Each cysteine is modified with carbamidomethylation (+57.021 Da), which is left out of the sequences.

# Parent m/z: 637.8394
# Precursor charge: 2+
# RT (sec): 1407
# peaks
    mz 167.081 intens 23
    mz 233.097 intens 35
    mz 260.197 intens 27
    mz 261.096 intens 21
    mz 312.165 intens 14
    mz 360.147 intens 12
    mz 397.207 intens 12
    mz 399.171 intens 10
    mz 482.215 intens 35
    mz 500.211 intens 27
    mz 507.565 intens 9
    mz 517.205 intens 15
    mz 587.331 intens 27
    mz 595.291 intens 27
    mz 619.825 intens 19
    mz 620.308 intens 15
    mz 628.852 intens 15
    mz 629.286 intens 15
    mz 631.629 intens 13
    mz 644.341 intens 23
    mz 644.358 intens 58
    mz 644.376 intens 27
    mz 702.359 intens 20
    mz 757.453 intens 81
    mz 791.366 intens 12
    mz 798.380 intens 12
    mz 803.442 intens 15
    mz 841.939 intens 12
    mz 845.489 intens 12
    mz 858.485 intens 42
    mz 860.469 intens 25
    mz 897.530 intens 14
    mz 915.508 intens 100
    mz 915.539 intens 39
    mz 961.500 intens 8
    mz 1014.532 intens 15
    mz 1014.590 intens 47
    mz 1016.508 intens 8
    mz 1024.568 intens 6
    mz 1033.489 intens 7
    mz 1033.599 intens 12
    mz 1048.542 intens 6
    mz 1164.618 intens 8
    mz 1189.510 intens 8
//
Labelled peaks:
y(2)	260.197
y(5)	587.331
y(6)	644.358
y(7)	757.453
y(8)	858.485
y(9)	915.508
y(10)	1014.590
b(4)-H2O	399.171
b(5)-H2O	500.211
a(2)	233.097
IGPE internal	397.207
Likeliest peptide: EMVGTIGPETIK
Match probability: 99%
Monoisotopic mass: 1273.6588 Da
Precursor error: +4.3 ppm
Matched intensity: 47%
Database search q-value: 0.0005
Protein's organism: Opisthorchis viverrini
Observed mass: 1273.664 Da
Order not fixed by the main ion series: E1-M2, P8-T10, I11-K12

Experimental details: The sample was taken from Opisthorchis viverrini. The protease used was trypsin. Data were collected on TripleTOF 6600.